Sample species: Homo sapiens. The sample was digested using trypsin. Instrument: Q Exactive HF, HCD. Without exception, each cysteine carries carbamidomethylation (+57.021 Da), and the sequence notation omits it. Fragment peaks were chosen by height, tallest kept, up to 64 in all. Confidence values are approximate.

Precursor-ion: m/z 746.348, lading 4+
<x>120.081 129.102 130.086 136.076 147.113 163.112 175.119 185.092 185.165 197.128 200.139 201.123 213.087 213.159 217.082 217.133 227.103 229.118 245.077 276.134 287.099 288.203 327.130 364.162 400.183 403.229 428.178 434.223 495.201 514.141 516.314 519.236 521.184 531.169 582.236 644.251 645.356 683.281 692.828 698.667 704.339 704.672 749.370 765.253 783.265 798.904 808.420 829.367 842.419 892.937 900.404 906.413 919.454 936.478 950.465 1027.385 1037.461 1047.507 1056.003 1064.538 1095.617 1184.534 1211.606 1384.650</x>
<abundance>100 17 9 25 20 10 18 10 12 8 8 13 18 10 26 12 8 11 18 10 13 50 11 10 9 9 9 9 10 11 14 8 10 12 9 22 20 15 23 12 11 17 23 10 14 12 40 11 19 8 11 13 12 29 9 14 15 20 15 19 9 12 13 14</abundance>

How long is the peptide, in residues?
It has 27 residues.

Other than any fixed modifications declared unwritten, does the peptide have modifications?
None to report.

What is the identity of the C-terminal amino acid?
Lysine, i.e. K.

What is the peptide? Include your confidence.
- DEDGNILDPDNTSVISLFHAHEEATDK (0.99)

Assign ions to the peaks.
y1 147.11
y4 434.22
y7 829.37
y8 900.40
y9 1037.46
y9^2+ 519.24
y10 1184.53
y12 1384.65
y12^2+ 692.83
y13^2+ 749.37
y14^2+ 798.90
y15^2+ 842.42
y16^2+ 892.94
y19^2+ 1056.00
y19^3+ 704.34
b2 245.08
b5 531.17
b6 644.25
y1-H2O 129.10
y1-NH3 130.09
b5-NH3 514.14
a2 217.08
int(DP-CO) 185.09
int(VI-CO) 185.17
int(IS) 201.12
int(DP) 213.09
int(VI) 213.16
int(LD) 229.12
int(DGN) 287.10
int(PDN) 327.13
int(DGNI) 400.18
int(PDNT) 428.18
F immonium 120.08
y19^3+ 13C 704.67

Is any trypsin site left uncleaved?
Zero.

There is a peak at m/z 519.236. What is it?
It is y9^2+ at m/z 519.236: the last 9 residues (HAHEEATDK), charge 2+.

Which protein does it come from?
Dedicator of cytokinesis protein 2 (DOCK2, Q92608), residues 167 to 193.

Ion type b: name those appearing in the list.
b2, b5 and b6.